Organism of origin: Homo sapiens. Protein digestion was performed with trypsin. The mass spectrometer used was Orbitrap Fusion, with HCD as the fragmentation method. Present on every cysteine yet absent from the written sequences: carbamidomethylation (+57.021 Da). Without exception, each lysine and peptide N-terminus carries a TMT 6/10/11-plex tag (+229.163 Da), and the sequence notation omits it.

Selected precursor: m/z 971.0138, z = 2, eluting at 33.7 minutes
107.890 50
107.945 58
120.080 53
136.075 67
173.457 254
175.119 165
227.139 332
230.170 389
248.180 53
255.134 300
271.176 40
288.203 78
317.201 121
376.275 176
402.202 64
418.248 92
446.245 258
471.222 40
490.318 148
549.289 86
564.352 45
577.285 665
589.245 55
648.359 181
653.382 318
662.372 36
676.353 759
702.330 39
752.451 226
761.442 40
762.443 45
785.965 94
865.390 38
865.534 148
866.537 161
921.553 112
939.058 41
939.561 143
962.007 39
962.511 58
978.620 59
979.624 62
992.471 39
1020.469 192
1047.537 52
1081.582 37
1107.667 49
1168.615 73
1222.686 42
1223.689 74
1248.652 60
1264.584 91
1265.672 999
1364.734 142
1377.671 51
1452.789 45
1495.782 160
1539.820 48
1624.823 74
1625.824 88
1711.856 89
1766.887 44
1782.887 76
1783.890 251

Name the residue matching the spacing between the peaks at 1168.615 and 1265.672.
The distance between the peaks is 97.057, which fits the residue mass of proline (P), 97.053.

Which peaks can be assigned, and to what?
175.119 -> y1, 288.203 -> y2, 564.352 -> y4, 921.553 -> y7, 1081.582 -> y8, 1168.615 -> y9, 1265.672 -> y10, 1364.734 -> y11, 1495.782 -> y12, 1624.823 -> y13, 317.201 -> b1, 446.245 -> b2, 577.285 -> b3, 676.353 -> b4, 1020.469 -> b7, 1264.584 -> b9, 1377.671 -> b10, 1766.887 -> b13, 271.176 -> y2-NH3, 1248.652 -> y10-NH3, 418.248 -> a2, 549.289 -> a3, 648.359 -> a4, 992.471 -> a7, 962.007 -> precursor-H2O(2+), 962.511 -> precursor-NH3(2+), 589.245 -> int(PSCPF), 702.330 -> int(PSCPFI), 120.080 -> imm F, 136.075 -> imm Y, 230.170 -> whole tag, 1625.824 -> y13 M+1

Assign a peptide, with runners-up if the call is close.
SEMVPSCPFIYIIR
Confidence: secure

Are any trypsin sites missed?
No site was missed.